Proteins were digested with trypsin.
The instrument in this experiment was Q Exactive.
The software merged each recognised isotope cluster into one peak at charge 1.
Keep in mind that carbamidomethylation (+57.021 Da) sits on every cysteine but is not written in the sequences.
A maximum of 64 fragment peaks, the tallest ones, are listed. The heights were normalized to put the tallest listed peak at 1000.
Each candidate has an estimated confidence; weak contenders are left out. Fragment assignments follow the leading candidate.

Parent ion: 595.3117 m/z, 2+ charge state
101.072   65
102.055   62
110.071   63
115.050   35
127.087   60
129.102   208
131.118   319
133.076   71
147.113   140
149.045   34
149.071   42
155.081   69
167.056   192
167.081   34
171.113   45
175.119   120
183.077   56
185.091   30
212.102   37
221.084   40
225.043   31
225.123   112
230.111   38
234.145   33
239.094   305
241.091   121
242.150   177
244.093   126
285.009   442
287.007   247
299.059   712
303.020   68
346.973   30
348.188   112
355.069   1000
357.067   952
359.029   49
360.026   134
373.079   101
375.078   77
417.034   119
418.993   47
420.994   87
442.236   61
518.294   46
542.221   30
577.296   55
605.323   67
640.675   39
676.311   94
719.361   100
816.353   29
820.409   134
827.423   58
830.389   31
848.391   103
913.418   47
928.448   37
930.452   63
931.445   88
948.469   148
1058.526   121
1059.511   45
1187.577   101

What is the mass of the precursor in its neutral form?
Computed: 1188.609 Da. Method: (m/z − 1.00728) × 2.

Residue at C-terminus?
Lysine (K)

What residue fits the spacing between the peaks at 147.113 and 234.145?
A difference of 87.032 is observed; it matches serine (S), residue mass 87.032.

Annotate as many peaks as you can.
147.113: y1 | 234.145: y2 | 348.188: y3 | 518.294: y5 | 605.323: y6 | 719.361: y7 | 820.409: y8 | 948.469: y9 | 242.150: b2 | 129.102: y1-H2O | 930.452: y9-H2O | 931.445: y9-NH3 | 1058.526: y10-H2O | 1059.511: y10-NH3 | 225.123: b2-NH3 | 101.072: imm(Q)

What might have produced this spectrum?
LQQTNSGLNSK, 99%

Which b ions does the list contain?
b2.